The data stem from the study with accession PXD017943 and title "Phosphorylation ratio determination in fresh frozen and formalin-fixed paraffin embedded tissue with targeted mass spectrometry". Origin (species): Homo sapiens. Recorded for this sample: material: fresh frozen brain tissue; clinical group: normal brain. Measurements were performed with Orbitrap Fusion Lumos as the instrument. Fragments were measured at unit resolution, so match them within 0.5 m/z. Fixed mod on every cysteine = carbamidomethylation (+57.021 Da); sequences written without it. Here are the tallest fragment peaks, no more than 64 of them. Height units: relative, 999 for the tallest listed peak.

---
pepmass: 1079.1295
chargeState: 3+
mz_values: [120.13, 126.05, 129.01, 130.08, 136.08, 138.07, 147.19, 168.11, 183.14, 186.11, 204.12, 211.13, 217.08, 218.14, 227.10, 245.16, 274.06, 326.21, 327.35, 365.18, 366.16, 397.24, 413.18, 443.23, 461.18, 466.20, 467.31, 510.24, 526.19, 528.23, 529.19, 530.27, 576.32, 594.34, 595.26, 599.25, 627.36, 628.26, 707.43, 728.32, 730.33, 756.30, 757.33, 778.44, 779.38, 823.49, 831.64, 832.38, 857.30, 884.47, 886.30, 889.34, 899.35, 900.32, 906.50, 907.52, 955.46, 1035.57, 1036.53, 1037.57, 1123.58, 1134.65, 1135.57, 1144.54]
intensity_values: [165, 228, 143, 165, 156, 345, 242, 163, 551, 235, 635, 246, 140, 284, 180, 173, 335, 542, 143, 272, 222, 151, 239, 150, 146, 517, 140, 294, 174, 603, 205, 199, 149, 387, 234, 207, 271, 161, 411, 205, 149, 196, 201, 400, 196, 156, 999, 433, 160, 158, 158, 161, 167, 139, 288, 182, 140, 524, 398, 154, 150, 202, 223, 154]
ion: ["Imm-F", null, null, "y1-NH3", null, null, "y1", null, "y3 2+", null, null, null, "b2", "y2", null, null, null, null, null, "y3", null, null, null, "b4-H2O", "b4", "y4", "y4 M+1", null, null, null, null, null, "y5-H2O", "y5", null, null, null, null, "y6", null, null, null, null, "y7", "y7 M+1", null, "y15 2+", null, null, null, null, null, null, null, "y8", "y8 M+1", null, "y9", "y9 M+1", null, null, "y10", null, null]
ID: ESPFS[Phospho]SEEEEEDVPLDSDVEQALQTFAK
How sure: 45%
Alternatives: ESPFSS[Phospho]EEEEEDVPLDSDVEQALQTFAK [35%]; ES[Phospho]PFSSEEEEEDVPLDSDVEQALQTFAK [15%]
Positional isomers that this scan does not fully resolve.
Protein match: [F-actin]-monooxygenase MICAL1 (MICAL1, Q8TDZ2) | Residues: 871-898